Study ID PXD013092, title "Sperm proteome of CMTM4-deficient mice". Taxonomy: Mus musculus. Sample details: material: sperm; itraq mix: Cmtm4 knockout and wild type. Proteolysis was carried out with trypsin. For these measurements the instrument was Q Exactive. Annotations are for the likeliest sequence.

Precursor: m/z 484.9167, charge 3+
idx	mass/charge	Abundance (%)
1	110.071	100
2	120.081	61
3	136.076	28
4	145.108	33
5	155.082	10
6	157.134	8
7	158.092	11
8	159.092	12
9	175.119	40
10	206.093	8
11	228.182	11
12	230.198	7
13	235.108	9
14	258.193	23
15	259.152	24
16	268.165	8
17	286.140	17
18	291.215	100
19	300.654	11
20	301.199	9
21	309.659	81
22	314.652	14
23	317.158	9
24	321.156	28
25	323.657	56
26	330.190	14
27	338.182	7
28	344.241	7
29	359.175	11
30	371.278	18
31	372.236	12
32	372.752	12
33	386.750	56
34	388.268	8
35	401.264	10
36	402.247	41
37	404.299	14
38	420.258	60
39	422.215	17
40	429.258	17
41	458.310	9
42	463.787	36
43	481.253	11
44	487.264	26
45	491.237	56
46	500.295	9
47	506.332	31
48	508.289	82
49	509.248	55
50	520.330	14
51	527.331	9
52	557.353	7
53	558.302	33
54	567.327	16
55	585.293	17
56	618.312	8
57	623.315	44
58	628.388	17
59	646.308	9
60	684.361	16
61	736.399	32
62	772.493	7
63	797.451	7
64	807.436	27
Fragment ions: 175.12 (y1+), 338.18 (y2+), 508.29 (y4+), 623.32 (y5+), 736.40 (y6+), 807.44 (y7+), 259.15 (b1+), 422.22 (b2+), 509.25 (b3+), 646.31 (b4+), 323.66 (b4++), 359.18 (b5++), 158.09 (y1-NH3+), 321.16 (y2-NH3+), 491.24 (b3-H2O+), 314.65 (b4-H2O++), 481.25 (a3+), 618.31 (a4+), 286.14 (LDG internal), 110.07 (imm H), 136.08 (imm Y), 145.11 (intact tag)
Top candidate: [iTRAQ4plex]-NYSHALDGLYR
P(correct): 0.99
Molecular formula: C62[13C]3H97N18[15N]O19; Calculated mass: 1451.7279 Da; Precursor error: +0.2 ppm; Matched intensity: 44%; Protein match: Mitochondrial dicarboxylate carrier (Slc25a10, Q9QZD8); Protein positions: 139-149; Protein's organism: Mus musculus; Residues whose order the peaks leave open: G8-L9